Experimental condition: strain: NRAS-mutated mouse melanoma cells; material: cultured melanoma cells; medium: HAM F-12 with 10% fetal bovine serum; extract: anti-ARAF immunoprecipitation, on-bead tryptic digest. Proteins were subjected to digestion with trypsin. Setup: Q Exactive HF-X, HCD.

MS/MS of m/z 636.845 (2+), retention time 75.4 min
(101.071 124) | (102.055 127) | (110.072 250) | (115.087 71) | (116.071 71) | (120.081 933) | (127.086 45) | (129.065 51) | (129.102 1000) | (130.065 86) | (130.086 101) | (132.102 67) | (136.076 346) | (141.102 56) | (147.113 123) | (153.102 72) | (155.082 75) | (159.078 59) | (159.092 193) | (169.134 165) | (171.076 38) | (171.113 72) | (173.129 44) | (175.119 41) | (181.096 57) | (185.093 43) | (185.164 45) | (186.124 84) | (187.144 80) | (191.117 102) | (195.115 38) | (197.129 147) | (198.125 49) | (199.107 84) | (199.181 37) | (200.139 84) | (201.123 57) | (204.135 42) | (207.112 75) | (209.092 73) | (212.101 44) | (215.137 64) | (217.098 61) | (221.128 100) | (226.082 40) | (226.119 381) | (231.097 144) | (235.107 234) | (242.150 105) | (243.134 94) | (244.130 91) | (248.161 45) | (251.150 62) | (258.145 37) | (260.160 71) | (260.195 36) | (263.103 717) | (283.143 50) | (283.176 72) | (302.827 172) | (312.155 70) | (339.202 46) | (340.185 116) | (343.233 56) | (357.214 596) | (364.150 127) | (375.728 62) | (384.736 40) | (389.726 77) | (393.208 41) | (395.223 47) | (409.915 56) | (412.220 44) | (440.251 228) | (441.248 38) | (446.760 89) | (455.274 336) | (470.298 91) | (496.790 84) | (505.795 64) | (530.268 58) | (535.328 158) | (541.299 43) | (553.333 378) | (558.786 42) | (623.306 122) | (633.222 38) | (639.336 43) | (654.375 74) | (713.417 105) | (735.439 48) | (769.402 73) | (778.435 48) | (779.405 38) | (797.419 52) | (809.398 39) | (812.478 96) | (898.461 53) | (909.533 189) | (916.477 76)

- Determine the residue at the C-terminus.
  L/I, that is, leucine or isoleucine.

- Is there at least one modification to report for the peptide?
  None.

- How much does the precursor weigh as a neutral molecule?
  Applying (m/z − 1.00728) × 2 yields 1271.675 Da.

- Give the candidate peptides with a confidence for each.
  FDTPVDKLPQL - high

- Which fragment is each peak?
  132.102 = y1; 260.160 = y2; 357.214 = y3; 470.298 = y4; 713.417 = y6; 909.533 = y8; 455.274 = y8²⁺; 505.795 = y9²⁺; 263.103 = b2; 364.150 = b3; 916.477 = b8; 242.150 = y2-H2O; 243.134 = y2-NH3; 339.202 = y3-H2O; 340.185 = y3-NH3; 446.760 = y8-NH3²⁺; 496.790 = y9-H2O²⁺; 898.461 = b8-H2O; 235.107 = a2; 312.155 = PVD internal; 440.251 = PVDK internal; 553.333 = PVDKL internal; 101.071 = imm Q; 120.081 = imm F